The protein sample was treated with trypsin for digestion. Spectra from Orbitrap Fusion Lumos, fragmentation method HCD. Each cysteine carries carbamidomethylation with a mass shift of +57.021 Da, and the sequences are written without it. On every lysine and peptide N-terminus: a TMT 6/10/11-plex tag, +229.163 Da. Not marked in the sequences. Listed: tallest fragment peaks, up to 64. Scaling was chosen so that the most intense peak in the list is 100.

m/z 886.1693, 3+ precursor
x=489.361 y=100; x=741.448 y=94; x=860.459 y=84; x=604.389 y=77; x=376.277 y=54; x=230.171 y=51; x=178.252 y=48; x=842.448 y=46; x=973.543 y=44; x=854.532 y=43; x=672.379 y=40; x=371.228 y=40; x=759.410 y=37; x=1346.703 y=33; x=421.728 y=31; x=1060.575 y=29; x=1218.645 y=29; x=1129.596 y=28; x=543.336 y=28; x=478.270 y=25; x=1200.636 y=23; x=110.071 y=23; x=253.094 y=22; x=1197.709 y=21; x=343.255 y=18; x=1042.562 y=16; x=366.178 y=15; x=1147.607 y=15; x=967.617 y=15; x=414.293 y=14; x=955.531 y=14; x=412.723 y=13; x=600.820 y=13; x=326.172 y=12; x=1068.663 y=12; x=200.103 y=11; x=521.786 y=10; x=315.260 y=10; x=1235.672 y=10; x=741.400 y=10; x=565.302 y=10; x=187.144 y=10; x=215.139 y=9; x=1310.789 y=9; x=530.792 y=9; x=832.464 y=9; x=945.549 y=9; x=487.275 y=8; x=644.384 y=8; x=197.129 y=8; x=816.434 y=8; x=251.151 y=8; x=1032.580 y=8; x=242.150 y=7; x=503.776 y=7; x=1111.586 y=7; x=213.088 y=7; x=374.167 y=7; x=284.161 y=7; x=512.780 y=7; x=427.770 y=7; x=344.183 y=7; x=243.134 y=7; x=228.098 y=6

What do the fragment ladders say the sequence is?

Converting the precursor at m/z 886.1693 (3+) to neutral mass gives 2655.486 Da.

y series, C-terminal residue first, counted from water plus a proton (19.018):
y1 376.277: +357.259 = K(+229.16)
y2 489.361: +113.084 = L/I
y3 604.389: +115.028 = D
y4 741.448: +137.059 = H
y5 854.532: +113.084 = L/I
y6 967.617: +113.085 = L/I
y7 1068.663: +101.046 = T
y8 1197.709: +129.046 = E
y9 1310.789: +113.080 = L/I
What is left from the last y ion to MH+: 1345.70 = an unresolved gap

With a proton (1.007) as the starting point, the b ladder from the N-terminus reads:
b1 343.255: +342.248 = L/I with the terminal +229.16
b2 414.293: +71.038 = A
b3 543.336: +129.043 = E
b4 672.379: +129.043 = maybe E
b5 759.410: +87.031 = S
b6 860.459: +101.049 = T
b7 973.543: +113.084 = L/I
b8 1060.575: +87.032 = S
b9 1147.607: +87.032 = S
b10 1218.645: +71.038 = A
b11 1346.703: +128.058 = Q

Result: LAE[129.043 Da]STLSSAQLETLLHDLK, incomplete where a mass is shown. Read L as L or I.

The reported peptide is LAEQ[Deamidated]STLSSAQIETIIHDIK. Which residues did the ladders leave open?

Gap 129.043 -> Q[Deamidated] (129.043)
Peptide mass: 2655.474 Da (calculated).

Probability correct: 0.99
Matched peaks:
  489.361 y2
  741.448 y4
  860.459 b6
  604.389 y3
  376.277 y1
  230.171 whole tag
  842.448 b6-18
  973.543 b7
  854.532 y5
  672.379 b4
  371.228 y4^2
  759.410 b5
  1346.703 b11
  1060.575 b8
  1218.645 b10
  1129.596 b9-18
  543.336 b3
  1200.636 b10-18
  110.071 imm H
  253.094 HD internal
  1197.709 y8
  343.255 b1
  1042.562 b8-18
  366.178 IHD internal
  1147.607 b9
  967.617 y6
  414.293 b2
  955.531 b7-18
  326.172 IET-18 internal
  1068.663 y7
  200.103 AQ internal
  315.260 a1
  741.400 b5-18
  187.144 TL-28 internal
  215.139 TL internal
  1310.789 y9
  832.464 a6
  945.549 a7
  644.384 a4
  197.129 TL-18 internal
  251.151 IH internal
  1032.580 a8
  242.150 QI internal
  374.167 SSAQ internal
  427.770 y5^2
  344.183 IET internal
  243.134 IE internal